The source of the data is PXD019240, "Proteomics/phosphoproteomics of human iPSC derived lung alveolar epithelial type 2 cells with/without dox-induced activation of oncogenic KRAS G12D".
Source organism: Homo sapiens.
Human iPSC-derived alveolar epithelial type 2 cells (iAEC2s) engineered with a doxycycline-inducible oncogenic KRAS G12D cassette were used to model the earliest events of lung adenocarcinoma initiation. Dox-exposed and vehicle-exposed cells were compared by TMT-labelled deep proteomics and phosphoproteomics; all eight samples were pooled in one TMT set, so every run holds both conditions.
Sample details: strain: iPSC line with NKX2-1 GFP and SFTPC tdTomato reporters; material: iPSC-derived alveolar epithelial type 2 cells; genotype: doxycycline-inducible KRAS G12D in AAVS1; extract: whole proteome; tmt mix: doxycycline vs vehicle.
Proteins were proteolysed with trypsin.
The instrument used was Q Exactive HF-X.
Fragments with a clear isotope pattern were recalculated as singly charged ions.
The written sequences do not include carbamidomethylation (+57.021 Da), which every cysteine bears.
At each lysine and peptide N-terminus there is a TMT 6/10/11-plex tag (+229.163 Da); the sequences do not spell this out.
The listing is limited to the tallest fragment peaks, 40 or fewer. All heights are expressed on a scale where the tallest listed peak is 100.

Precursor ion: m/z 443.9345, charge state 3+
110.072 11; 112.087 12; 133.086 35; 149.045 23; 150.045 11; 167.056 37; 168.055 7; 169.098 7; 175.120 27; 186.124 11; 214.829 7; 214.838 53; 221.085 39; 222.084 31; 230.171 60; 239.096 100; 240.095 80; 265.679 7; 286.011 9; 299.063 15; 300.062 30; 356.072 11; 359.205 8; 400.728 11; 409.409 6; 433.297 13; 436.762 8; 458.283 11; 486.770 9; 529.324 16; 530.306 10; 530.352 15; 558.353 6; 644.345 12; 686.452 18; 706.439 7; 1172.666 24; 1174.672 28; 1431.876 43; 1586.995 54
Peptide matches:
1) VEADRPGK (confidence 0.90)
Modifications: only the fixed ones
Calculated monoisotopic mass: 1328.7818 Da
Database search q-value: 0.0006
Neutral mass: 1328.782 Da
Residues the ladder does not order: V1-E2, G7-K8
Fragment ions: 112.087 = R-NH3 immonium | 230.171 = cleaved tag | 265.679 = y3^2+ | 400.728 = b5^2+ | 433.297 = y2 | 436.762 = y6^2+ | 458.283 = b2 | 529.324 = b3 | 530.352 = y3 | 644.345 = b4 | 686.452 = y4